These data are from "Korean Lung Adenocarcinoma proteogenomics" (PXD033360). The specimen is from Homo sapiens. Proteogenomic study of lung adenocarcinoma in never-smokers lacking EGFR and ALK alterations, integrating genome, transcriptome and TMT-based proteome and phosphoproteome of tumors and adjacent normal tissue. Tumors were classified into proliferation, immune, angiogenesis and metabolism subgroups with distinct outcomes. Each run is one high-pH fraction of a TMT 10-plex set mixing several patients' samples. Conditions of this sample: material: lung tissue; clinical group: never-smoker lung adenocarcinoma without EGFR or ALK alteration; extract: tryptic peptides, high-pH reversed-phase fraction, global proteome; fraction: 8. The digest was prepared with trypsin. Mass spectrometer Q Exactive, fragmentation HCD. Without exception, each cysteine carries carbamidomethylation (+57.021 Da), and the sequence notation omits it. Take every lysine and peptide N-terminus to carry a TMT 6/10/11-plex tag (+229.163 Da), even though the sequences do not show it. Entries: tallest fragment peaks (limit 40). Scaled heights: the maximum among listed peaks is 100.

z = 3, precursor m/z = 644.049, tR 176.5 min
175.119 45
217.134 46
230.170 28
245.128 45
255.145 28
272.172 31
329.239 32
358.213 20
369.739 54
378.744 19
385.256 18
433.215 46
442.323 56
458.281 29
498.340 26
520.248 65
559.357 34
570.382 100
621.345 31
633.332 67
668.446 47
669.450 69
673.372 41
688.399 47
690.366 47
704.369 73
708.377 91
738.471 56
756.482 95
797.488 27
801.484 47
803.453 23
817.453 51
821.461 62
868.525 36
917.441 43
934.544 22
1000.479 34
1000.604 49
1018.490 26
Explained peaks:
  570.382 b3
  756.482 b5
  704.369 y7
  669.450 b4
  633.332 y6
  520.248 y5
  738.471 b5-H2O
  442.323 b2
  817.453 y8
  1000.604 b7
  433.215 y4
  217.134 int(PF-CO)
  245.128 int(PF)
  175.119 y1
  329.239 b1
  230.170 cleaved tag
  358.213 int(PFL)
Match: VIQVSPFLLALSGNSR
How sure: secure, 99%
Mods: only the fixed ones
Elemental formula: C85[13C]4H149N22[15N]O24
Bonds covered: 12 of 15
Organism: Homo sapiens
Order not shown by the fragments: P6-F7, G13-S15
Another precursor seems to contribute: GLGTDEDTLIEILASR, 3+, precursor 644.69. Ions: y5 559.357, b5 673.372, y6 688.399, y7 801.484, b7 917.441, b8 1018.490